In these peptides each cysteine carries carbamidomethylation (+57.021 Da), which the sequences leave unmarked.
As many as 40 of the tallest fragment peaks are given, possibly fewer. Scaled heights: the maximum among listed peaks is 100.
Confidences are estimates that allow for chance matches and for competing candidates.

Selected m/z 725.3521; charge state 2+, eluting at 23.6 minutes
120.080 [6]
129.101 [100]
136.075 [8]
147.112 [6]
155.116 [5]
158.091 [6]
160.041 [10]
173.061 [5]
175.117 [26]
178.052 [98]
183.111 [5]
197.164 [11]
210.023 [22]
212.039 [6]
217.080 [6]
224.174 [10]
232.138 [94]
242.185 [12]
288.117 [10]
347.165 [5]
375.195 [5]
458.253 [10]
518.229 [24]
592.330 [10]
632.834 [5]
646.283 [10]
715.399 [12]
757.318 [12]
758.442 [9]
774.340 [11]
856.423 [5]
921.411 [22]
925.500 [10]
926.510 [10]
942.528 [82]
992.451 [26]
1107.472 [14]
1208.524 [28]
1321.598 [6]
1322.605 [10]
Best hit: KLTDAFQQGGGN[Deamidated]GR
Posterior probability: 0.99
Elemental formula: C60H96N20O22 | Precursor mass error: -7.7 ppm | Share of listed intensity explained: 44% | Cleavages seen: 11 of 13 | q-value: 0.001 | Protein match: Translation initiation factor IF-2 (infB, Q8CJQ8) | Residues: 45-58 | Taxon: Streptomyces coelicolor | Observed mass: 1448.690 Da | Order not shown by the fragments: none
Interpreted peaks: 232.14 y2, 1208.52 y12, 992.45 y10, 175.12 y1, 518.23 y6, 921.41 y9, 1107.47 y11, 757.32 y8-17, 242.19 b2, 774.34 y8, 224.17 b2-18, 646.28 y7, 288.12 int TDA, 458.25 b4, 1321.60 y13, 158.09 y1-17, 120.08 imm. F, 217.08 int TD, 347.17 y3

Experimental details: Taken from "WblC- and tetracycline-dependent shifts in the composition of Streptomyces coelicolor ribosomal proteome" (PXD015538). Material from Streptomyces coelicolor A3(2) was analysed. The study tests whether the antibiotic-responsive transcription factor WblC (WhiB7) changes the protein composition of ribosomes during tetracycline stress in Streptomyces coelicolor. 70S ribosome fractions from untreated wild type, tetracycline-treated wild type and tetracycline-treated ΔwblC cells were compared by label-free quantitative proteomics. YEME cultures treated with 0.25 µg/ml tetracycline for 2 h; 70S ribosomes purified by sucrose gradient, urea denatured, reduced, alkylated, trypsin digested, C18 cleaned; nanoLC C18 100 min gradient, Q Exactive HCD, label-free quantification in MaxQuant. The digesting enzyme was trypsin. Acquired on Q Exactive with HCD.